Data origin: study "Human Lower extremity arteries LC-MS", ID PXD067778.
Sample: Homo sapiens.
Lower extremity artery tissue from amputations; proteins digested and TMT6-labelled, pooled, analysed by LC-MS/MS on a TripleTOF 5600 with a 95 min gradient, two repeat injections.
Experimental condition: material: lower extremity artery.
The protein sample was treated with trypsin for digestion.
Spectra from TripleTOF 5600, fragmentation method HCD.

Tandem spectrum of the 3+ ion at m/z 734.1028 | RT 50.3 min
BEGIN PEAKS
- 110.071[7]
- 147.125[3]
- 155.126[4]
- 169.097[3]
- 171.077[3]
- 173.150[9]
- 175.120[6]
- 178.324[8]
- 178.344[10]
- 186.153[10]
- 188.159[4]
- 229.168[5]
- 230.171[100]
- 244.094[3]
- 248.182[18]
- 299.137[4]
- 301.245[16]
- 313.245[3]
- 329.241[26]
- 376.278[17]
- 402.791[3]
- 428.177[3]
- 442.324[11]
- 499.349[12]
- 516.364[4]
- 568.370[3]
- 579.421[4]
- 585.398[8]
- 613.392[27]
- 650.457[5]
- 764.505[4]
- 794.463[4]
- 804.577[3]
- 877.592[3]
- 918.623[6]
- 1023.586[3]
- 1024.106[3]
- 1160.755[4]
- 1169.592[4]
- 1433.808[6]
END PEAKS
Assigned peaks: 230.17 is cleaved tag | 613.39 is b4 | 329.24 is b1 | 376.28 is y1 | 301.25 is a1 | 499.35 is b3 | 442.32 is b2 | 585.40 is a4 | 918.62 is y4 | 794.46 is y10 2+ | 299.14 is internal NPS | 1160.76 is y6 | 1169.59 is b9 | 402.79 is y3 2+ | 804.58 is y3 | 428.18 is internal PSNE
Peptide matches:
  (tmt)-VLGNPSNEELNAK(tmt)K(tmt)	secure
PTMs: a TMT 6/10/11-plex tag on the N-terminus, a TMT 6/10/11-plex tag on K13 and a TMT 6/10/11-plex tag on K14
Mass error: +1.5 ppm
Matched intensity: 65%
Cleavages seen: 9 of 13
Source protein: Myosin light chain 1/3, skeletal muscle isoform (MYL1, P05976)
Species: Homo sapiens
Residues whose order the peaks leave open: P5-E8, A12-K13